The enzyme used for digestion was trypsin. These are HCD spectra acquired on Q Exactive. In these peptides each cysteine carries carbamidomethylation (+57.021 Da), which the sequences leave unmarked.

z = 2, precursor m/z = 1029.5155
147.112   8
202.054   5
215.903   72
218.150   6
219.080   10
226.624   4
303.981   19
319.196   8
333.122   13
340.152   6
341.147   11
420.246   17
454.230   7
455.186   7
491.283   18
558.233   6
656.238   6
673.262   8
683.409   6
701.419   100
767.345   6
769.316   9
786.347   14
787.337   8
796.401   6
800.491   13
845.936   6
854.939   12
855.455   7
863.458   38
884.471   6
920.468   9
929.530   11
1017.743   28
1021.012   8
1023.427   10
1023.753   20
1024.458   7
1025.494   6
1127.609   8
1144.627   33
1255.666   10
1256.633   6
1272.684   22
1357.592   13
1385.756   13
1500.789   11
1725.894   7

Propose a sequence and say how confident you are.
AM[Oxidation]NPQDLQNTEVPIATTAK
Certainty: near certain
Other contenders: none

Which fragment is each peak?
147.112 → y1
218.150 → y2
319.196 → y3
420.246 → y4
491.283 → y5
701.419 → y7
800.491 → y8
929.530 → y9
1144.627 → y11
1272.684 → y12
1385.756 → y13
1500.789 → y14
1725.894 → y16
863.458 → y16^2
920.468 → y17^2
219.080 → b2
333.122 → b3
558.233 → b5
673.262 → b6
786.347 → b7
1357.592 → b12
683.409 → y7-H2O
1127.609 → y11-NH3
1255.666 → y12-NH3
854.939 → y16-NH3^2
656.238 → b6-NH3
769.316 → b7-NH3
1021.012 → precursor-NH3^2
341.147 → PQD internal
454.230 → PQDL internal
455.186 → NPQD internal

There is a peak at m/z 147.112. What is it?
m/z 147.112 is labelled y1, which refers to the last residue (K), charge 1+.

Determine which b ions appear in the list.
b2, b3, b5, b6, b7 and b12.

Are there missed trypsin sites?
No, none.